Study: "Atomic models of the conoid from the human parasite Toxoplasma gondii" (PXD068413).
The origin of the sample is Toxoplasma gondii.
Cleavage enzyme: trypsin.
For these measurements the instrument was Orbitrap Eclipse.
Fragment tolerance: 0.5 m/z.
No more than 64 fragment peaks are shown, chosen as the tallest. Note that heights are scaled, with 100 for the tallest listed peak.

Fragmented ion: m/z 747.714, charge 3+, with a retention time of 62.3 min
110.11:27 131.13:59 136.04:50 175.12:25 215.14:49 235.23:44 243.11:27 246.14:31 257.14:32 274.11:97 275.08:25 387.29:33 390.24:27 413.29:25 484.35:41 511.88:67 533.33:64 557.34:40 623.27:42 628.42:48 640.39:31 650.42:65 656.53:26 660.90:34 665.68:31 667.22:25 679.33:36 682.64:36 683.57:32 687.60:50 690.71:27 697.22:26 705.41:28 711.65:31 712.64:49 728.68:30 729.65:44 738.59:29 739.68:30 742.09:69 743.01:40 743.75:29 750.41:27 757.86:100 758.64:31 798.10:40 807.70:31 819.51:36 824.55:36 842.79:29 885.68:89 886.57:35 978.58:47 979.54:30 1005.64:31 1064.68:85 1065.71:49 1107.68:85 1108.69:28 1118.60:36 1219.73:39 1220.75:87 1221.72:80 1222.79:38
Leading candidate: LFDRN[Deamidated]GDGELTHQEAVLAVR
Assignment confidence: 90%
Formula: C96H153N29O33
Protein: Calmodulin (TGME49_305050, A0A125YT26)
Species: Toxoplasma gondii
Measured neutral mass: 2240.120 Da
Order taken from the database: F2-N5, G6-D7, G8-E9, T11-H12, Q13-E14, V16-A18
Ion assignments:
* 110.11 = Imm-H
* 175.12 = y1
* 243.11 = b2-H2O
* 274.11 = y2
* 413.29 = y11+++
* 557.34 = y5
* 628.42 = y6
* 742.09 = p-H2O+++
* 798.10 = y15++
* 807.70 = b14++
* 819.51 = b7
* 842.79 = b15++
* 885.68 = y8
* 886.57 = y8 isotope
* 1064.68 = y19++
* 1118.60 = b10